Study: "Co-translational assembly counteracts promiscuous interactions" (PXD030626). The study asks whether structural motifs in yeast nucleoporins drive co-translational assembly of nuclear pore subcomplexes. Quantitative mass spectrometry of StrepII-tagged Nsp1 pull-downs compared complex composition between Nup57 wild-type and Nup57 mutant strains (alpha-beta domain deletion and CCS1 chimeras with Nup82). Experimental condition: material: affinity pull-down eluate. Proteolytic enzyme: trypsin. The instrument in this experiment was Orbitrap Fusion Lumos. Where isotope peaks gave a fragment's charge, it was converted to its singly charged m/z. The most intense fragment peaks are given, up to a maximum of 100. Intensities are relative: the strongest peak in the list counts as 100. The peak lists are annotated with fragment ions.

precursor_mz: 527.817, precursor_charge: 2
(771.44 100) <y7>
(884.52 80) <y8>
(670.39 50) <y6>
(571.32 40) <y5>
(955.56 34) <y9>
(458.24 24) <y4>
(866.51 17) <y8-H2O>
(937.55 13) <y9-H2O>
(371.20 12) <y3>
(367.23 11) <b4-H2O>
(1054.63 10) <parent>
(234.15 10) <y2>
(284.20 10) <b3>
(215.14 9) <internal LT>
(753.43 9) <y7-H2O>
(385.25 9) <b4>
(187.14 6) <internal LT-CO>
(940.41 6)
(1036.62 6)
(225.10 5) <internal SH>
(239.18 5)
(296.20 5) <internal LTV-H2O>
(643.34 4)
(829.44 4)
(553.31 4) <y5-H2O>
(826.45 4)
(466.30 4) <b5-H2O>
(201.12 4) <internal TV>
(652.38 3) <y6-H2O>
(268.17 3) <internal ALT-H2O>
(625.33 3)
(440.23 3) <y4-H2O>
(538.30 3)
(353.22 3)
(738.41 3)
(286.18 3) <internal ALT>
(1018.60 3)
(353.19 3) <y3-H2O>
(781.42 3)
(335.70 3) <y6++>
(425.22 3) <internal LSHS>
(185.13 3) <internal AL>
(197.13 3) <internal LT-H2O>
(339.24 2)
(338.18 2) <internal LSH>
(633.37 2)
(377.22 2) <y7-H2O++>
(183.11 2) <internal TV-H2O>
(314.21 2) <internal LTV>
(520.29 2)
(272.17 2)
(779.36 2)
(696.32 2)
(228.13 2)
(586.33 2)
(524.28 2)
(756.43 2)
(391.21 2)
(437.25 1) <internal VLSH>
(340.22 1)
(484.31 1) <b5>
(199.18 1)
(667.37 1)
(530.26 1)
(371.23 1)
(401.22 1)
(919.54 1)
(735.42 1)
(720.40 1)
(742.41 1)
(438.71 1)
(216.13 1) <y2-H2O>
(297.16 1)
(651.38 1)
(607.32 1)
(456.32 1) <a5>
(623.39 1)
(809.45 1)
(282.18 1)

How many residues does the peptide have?
Residues: 10.

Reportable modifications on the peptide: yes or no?
No modification to report.

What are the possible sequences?
VALTVLSHSK [99%]

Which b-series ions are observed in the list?
b3, b4 and b5.